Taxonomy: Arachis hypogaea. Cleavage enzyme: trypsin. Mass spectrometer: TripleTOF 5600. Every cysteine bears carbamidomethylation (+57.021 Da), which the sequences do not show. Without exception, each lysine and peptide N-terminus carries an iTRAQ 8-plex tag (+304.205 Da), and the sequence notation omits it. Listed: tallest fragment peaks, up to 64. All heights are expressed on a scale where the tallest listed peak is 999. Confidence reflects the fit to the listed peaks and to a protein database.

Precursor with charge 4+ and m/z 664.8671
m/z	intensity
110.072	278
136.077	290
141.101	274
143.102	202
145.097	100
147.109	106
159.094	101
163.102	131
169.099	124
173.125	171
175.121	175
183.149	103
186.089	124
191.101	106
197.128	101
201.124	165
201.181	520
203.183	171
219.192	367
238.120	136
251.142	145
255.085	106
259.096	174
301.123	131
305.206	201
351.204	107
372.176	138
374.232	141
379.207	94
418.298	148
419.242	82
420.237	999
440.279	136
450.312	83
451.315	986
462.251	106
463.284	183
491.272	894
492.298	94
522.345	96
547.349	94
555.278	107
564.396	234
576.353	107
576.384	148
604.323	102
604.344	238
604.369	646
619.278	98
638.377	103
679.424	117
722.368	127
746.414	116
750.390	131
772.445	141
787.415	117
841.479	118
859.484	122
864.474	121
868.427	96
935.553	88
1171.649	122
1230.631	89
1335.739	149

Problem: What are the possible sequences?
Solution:
1. DALPASLEELQHLAGGADIK, 99%

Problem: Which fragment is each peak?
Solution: y1 = 451.315, y2 = 564.396, y3 = 679.424, y19^3+ = 746.414, b1 = 420.237, b2 = 491.272, b5 = 772.445, b6 = 859.484, b9 = 1230.631, internal SL-28 = 173.125, internal SL = 201.124, internal LEE = 372.176, internal LQH = 379.207, Imm-H = 110.072

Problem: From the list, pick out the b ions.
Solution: b1, b2, b5, b6 and b9.

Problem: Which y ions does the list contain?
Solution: y1, y2, y3 and y19.

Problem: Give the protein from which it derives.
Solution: SEC7 domain-containing protein (Ahy_B04g068880, A0A444ZAW5), residues 284 to 303; it is shared, with other genes numbering 1.

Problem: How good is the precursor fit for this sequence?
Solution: The theoretical m/z is 664.8746, which gives an error of -11.3 ppm.